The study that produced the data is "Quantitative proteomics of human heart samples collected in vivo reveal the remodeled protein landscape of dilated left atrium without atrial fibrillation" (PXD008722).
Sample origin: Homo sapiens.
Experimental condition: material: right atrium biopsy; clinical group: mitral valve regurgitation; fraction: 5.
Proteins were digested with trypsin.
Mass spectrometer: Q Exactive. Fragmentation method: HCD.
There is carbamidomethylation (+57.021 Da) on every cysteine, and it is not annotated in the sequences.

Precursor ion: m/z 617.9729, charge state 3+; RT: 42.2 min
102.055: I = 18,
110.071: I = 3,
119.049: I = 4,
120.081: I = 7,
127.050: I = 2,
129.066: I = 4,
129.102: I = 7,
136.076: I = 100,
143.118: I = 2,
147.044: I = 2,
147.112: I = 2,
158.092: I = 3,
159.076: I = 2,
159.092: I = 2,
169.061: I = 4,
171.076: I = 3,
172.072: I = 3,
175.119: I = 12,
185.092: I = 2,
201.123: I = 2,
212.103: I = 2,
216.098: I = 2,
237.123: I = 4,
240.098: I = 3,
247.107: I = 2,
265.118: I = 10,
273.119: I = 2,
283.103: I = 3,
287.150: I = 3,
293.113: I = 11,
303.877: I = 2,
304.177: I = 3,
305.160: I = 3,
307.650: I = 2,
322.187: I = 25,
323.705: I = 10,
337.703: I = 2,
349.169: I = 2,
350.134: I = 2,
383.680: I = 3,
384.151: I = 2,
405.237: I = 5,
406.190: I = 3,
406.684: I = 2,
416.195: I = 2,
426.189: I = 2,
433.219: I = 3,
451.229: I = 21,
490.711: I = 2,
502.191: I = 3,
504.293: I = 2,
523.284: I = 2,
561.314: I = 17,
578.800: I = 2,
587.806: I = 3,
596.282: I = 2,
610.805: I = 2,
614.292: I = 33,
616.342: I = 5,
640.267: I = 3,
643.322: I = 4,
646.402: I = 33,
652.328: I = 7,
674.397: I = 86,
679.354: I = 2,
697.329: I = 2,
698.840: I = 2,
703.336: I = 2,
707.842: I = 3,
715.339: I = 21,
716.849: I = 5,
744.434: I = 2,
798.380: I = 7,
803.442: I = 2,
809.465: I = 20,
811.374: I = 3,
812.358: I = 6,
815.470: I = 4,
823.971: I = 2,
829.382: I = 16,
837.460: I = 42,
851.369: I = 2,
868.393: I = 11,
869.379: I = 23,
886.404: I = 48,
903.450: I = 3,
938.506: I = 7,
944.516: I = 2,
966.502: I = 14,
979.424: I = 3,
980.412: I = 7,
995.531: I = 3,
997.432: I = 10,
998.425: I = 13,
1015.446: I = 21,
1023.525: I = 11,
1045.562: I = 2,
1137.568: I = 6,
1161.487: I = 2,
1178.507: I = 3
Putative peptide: FRVTGLYEGNTYEFR [99%]
Modifications: none
Molecular formula: C85H122N22O25
Theoretical neutral mass: 1850.8951 Da
Precursor error: +0.9 ppm
Protein: Titin (TTN, Q8WZ42)
Location: 18689-18703
Observed mass: 1850.897 Da
Fragment matches:
y1: 175.119
y2: 322.187
y3: 451.229
y4: 614.292
y4(2+): 307.650
y5: 715.339
y6: 829.382
y7: 886.404
y8: 1015.446
y9: 1178.507
b2: 304.177
b4: 504.293
b5: 561.314
b6: 674.397
b6(2+): 337.703
b7: 837.460
b8: 966.502
b9: 1023.525
b10: 1137.568
y1-NH3: 158.092
y2-NH3: 305.160
y3-H2O: 433.219
y4-H2O: 596.282
y5-H2O: 697.329
y5-H2O(2+): 349.169
y6-H2O: 811.374
y6-NH3: 812.358
y6-H2O(2+): 406.190
y6-NH3(2+): 406.684
y7-H2O: 868.393
y7-NH3: 869.379
y8-H2O: 997.432
y8-NH3: 998.425
y9-NH3: 1161.487
b2-NH3: 287.150
b11-H2O(2+): 610.805
a6: 646.402
a7: 809.465
a8: 938.506
a9: 995.531
int(TG): 159.076
int(GN): 172.072
int(VT): 201.123
int(NT): 216.098
int(TY-CO): 237.123
int(TY-H2O): 247.107
int(TY): 265.118
int(GNT): 273.119
int(YE): 293.113
int(YEG): 350.134
immonium E: 102.055
immonium F: 120.081
immonium Y: 136.076
Further peaks fit a co-eluting peptide: EQYEEETEAKAELQR, charge 3, m/z 618.29; its peaks: y5 616.342, y6 744.434, y7 815.470, y8 944.516, y9 1045.562